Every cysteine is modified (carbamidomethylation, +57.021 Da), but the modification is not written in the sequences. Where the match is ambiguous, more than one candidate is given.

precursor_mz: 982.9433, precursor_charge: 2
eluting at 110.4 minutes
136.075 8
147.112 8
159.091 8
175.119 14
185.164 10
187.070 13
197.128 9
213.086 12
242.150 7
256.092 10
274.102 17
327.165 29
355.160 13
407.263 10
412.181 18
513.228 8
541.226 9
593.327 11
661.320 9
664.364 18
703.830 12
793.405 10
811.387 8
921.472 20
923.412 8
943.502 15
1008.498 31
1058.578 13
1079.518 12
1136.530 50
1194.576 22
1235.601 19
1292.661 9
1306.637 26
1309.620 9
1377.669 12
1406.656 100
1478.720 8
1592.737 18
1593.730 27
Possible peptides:
1. ESGVGEPDWSGAEAGEFLK (prob. 0.99)
Molecular formula: C86H125N21O32
Error: -4.0 ppm
Matched intensity: 51%
Bonds covered: 10 of 18
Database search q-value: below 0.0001
Protein: 182 kDa tankyrase-1-binding protein (Tnks1bp1, P58871)
Organism: Mus musculus
Observed mass: 1963.872 Da
Fragment annotation:
- y13, 1406.656
- y10, 1008.498
- y11, 1194.576
- y9, 921.472
- b5-H2O, 412.181
- y6, 664.364
- b3, 274.102
- b4-H2O, 355.160
- int GE, 187.070
- int PD, 213.086
- y13++, 703.830
- y5, 593.327
- b3-H2O, 256.092
- y3, 407.263
- y7, 793.405
- b6-H2O, 541.226
- y1, 147.112
- imm. W, 159.091

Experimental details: The sample comes from Mus musculus. The study asks how loss of the adaptor protein GRB2 in microglia affects brain development and cerebrospinal fluid homeostasis. Whole brains from control (Grb2 fl/fl) mice and hydrocephalic mice with microglia-specific Grb2 deletion (Cx3cr1-Cre Grb2 fl/fl) were compared by label-free proteomics. Conditions of this sample: material: whole brain; genotype: microglia-specific Grb2 knockout (Cx3cr1-Cre Grb2 fl/fl); health: hydrocephalus. Enzyme: trypsin. MS instrument: Q Exactive Plus | fragmentation: HCD.